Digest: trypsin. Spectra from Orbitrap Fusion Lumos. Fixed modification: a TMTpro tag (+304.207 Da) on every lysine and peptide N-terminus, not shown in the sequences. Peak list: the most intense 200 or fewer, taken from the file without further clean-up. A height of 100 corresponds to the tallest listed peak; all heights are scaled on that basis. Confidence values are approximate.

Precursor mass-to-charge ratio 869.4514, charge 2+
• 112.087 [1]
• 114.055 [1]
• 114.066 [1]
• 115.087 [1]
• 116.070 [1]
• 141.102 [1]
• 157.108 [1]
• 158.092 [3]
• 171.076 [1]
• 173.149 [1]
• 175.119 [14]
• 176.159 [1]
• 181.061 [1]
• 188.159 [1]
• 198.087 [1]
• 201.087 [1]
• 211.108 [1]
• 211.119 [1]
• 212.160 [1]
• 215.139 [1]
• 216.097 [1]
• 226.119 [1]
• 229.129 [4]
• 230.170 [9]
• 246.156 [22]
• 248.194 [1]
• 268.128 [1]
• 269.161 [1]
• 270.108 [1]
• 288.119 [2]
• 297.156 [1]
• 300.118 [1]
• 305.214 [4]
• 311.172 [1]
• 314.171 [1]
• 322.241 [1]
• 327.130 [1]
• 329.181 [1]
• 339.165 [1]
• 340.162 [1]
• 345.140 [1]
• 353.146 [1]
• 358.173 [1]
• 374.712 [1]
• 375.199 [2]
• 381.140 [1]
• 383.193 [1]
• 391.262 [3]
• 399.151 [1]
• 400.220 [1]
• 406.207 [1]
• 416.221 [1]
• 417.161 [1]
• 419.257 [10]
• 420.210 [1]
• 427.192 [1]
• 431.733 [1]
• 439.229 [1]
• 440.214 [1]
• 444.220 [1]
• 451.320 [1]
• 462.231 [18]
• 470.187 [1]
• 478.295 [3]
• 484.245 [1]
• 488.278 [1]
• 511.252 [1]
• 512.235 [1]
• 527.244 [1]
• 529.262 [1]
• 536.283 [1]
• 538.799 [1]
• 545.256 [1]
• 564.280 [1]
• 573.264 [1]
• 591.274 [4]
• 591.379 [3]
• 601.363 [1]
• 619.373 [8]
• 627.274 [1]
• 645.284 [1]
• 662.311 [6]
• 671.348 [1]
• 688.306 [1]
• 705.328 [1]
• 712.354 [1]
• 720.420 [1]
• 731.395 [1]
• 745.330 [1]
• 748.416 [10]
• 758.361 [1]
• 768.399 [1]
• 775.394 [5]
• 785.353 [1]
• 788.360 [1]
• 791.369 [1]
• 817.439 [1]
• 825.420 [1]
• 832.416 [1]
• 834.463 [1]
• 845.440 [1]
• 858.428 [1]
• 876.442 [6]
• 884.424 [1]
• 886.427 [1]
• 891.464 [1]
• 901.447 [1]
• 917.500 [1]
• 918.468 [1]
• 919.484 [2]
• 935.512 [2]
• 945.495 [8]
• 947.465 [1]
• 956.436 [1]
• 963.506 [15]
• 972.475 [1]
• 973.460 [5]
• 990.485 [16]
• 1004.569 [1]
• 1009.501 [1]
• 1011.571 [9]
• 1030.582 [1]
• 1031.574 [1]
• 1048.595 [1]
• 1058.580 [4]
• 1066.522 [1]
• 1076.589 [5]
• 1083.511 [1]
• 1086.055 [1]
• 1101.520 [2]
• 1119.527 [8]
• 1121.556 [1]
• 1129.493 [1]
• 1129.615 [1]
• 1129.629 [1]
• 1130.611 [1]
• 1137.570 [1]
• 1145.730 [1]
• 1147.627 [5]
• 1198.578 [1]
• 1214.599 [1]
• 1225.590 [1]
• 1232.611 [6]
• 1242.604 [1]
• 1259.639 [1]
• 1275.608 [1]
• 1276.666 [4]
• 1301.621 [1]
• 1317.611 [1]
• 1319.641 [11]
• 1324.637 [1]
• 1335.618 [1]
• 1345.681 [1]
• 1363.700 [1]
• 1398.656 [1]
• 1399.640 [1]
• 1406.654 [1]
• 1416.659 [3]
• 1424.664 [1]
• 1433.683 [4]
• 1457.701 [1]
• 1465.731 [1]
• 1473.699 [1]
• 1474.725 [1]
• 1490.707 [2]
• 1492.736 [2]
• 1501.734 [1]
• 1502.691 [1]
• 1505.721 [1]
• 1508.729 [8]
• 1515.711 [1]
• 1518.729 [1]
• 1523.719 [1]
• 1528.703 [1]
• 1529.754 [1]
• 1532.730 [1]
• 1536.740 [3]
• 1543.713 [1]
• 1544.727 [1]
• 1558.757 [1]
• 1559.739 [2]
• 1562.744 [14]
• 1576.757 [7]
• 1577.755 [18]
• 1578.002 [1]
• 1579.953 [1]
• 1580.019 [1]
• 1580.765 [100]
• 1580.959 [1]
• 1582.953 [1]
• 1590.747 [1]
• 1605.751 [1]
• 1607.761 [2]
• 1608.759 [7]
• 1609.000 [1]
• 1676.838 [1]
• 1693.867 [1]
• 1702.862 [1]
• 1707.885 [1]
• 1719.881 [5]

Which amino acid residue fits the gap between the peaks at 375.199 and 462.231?
The distance between the peaks is 87.032, which fits the residue mass of serine (S), 87.032.

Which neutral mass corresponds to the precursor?
First m/z − 1.00728, then × 2: 1736.888 Da.

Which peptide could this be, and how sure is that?
NSLENTLAESEAR
Confidence: 99%
Other possibilities: n/a

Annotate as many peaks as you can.
246.156 [y2], 462.231 [y4], 990.485 [y9], 963.506 [b6], 175.119 [y1], 1319.641 [y12], 748.416 [b4], 419.257 [b1], 1119.527 [y10], 619.373 [b3], 945.495 [b6-H2O], 1232.611 [y11], 662.311 [y6], 876.442 [y8], 775.394 [y7], 1076.589 [b7], 1147.627 [b8], 973.460 [y9-NH3], 229.129 [y2-NH3], 1058.580 [b7-H2O], 305.214 [whole tag], 1276.666 [b9], 591.274 [y5], 478.295 [a2], 591.379 [a3], 391.262 [a1], 158.092 [y1-NH3], 375.199 [y3], 1492.736 [b11], 935.512 [a6], 1101.520 [y10-H2O], 288.119 [internal-AES], 201.087 [internal-AE], 858.428 [y8-H2O], 972.475 [y9-H2O], 1048.595 [a7], 720.420 [a4], 327.130 [internal-ENT-H2O], 645.284 [y6-NH3], 601.363 [b3-H2O], 444.220 [y4-H2O], 1474.725 [b11-H2O], 573.264 [y5-H2O], 112.087 [immonium R-NH3], 1345.681 [b10-H2O], 216.097 [internal-NT], 157.108 [y1-H2O], 488.278 [b2-H2O], 358.173 [y3-NH3], 270.108 [internal-AES-H2O], 1259.639 [b9-NH3], 1363.700 [b10], 198.087 [internal-NT-H2O], 758.361 [y7-NH3], 400.220 [internal-NTLA], 314.171 [internal-LAE], 731.395 [b4-NH3], 1130.611 [b8-H2O iso1], 1129.615 [b8-H2O], 215.139 [internal-TL], 345.140 [internal-ENT], 1214.599 [y11-H2O], 329.181 [internal-NTL], 311.172 [internal-NTL-H2O], 845.440 [b5-NH3], 417.161 [internal-AESE]

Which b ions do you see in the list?
b1, b3, b4, b6, b7, b8, b9, b10 and b11.

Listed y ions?
y1, y2, y3, y4, y5, y6, y7, y8, y9, y10, y11 and y12.

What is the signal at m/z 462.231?
The identity of the m/z 462.231 peak is y4: the last 4 residues (SEAR), charge 1+.

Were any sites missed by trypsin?
The peptide contains none.